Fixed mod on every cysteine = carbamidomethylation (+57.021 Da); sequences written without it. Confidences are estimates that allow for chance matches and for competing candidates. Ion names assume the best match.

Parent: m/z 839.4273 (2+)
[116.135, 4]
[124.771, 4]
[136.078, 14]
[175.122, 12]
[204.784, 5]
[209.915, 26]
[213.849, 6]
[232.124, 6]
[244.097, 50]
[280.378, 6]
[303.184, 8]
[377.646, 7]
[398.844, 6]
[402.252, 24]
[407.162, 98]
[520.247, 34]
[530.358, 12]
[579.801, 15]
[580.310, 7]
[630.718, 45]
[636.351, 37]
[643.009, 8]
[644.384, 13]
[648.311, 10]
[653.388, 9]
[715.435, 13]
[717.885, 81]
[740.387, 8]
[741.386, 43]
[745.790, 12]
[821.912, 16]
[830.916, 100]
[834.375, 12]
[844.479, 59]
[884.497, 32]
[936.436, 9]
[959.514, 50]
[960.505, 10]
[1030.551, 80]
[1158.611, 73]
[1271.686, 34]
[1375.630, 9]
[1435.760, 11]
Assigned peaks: imm Y = 136.078, b2+ = 244.097, b3+ = 407.162, b4+ = 520.247, y10++ = 579.801, y11++ = 636.351, b5+ = 648.311, y6+ = 715.435, y12++ = 717.885, precursor-NH3++ = 830.916, b7+ = 834.375, y7+ = 844.479, y8+ = 959.514, y9+ = 1030.551, y10+ = 1158.611, y11+ = 1271.686
Possible identities:
1. NEYLQADEAN[Deamidated]KRLL - 0.99
Precursor error: +1.8 ppm
Intensity explained: 68%
Backbone bonds with an ion: 7 of 13
Protein's organism: Homo sapiens

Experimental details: Sample from Homo sapiens. Fragmented by HCD.